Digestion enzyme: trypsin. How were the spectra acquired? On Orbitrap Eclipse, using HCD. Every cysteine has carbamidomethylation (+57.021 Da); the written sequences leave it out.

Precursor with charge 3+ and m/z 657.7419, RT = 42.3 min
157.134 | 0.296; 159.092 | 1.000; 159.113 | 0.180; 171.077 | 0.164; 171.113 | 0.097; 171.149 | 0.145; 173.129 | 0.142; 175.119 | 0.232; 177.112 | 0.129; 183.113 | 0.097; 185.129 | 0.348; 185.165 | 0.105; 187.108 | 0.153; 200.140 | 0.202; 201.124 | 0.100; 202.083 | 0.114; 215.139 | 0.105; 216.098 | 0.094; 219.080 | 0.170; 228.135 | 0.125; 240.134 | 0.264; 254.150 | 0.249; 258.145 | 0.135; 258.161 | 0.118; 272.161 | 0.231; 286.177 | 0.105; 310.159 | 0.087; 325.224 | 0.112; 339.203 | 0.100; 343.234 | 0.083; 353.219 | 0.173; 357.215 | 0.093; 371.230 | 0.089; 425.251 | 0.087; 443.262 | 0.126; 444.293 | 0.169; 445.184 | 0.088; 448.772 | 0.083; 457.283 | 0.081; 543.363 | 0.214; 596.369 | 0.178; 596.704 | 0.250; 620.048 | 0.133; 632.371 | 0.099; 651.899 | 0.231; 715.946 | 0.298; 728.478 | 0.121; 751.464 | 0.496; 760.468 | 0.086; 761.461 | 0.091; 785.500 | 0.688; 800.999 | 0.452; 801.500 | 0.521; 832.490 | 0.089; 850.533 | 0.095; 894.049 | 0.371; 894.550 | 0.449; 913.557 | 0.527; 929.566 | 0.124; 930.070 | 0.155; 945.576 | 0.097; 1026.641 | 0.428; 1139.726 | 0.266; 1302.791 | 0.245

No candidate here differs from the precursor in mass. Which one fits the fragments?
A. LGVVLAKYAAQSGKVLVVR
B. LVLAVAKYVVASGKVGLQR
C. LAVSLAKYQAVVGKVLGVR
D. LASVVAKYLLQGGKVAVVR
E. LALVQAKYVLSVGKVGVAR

Candidate D. b and y ion matches: 3 for A, 2 for B, 9 for C, 22 for D and 6 for E.

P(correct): 99%
Identified fragments:
785.500 → y8+
913.557 → y9+
801.500 → y15++ isotope
751.464 → y14++
800.999 → y15++
894.550 → y17++ isotope
1026.641 → y10+
894.049 → y17++
185.129 → b2+
715.946 → y13++
157.134 → a2+
1139.726 → y11+
240.134 → int(ASV-H2O)
596.704 → y17+++ isotope
254.150 → b3-H2O+
1302.791 → y12+
175.119 → y1+
272.161 → b3+
651.899 → y12++
543.363 → y5+
200.140 → int(AK)
159.113 → int(SV-CO)
596.369 → y17+++
353.219 → b4-H2O+
444.293 → y4+
930.070 → y18++ isotope
187.108 → int(SV)
258.145 → int(ASV)
620.048 → y18+++
929.566 → y18++
728.478 → y7+
286.177 → int(SVV)
945.576 → b9+
171.113 → int(VA)
850.533 → y16++
357.215 → int(ASVV)
832.490 → b8+
371.230 → b4+
448.772 → y9-NH3++
343.234 → a4+
457.283 → y9++